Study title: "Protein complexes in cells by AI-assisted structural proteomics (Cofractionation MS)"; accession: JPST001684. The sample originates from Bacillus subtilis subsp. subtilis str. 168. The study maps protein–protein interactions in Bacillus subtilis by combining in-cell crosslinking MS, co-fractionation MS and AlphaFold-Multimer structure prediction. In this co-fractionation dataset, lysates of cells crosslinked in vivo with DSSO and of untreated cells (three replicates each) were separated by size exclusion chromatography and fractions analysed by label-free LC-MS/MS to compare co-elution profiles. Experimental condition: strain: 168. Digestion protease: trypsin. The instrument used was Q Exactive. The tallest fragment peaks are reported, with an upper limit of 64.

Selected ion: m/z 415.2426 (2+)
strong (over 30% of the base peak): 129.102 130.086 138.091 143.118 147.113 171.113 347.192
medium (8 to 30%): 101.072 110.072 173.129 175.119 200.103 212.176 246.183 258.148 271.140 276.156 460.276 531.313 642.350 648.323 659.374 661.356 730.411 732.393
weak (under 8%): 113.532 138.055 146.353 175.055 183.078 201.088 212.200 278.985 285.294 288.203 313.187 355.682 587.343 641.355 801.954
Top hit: VAQAIAEK [0.99]
Modifications: none | Formula: C36H64N10O12 | Precursor mass error: +0.2 ppm | Matched intensity: 72% | Backbone bonds with an ion: 7 of 7 | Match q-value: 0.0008 | Protein match: DNA repair protein RecN (recN, P17894) | Location: 484-491 | Species: Bacillus subtilis | Neutral mass: 828.471 Da | Residues whose order the peaks leave open: none
Peaks accounted for: imm. Q at 101.07 | y1-H2O at 129.10 | y1-NH3 at 130.09 | a2 at 143.12 | y1 at 147.11 | b2 at 171.11 | int. AE-H2O at 183.08 | int. AQ at 200.10 | int. AE at 201.09 | y2-H2O at 258.15 | int. AQA at 271.14 | y2 at 276.16 | int. QAI at 313.19 | y3 at 347.19 | y4 at 460.28 | y5 at 531.31 | y6-H2O at 641.36 | y6-NH3 at 642.35 | y6 at 659.37 | y7 at 730.41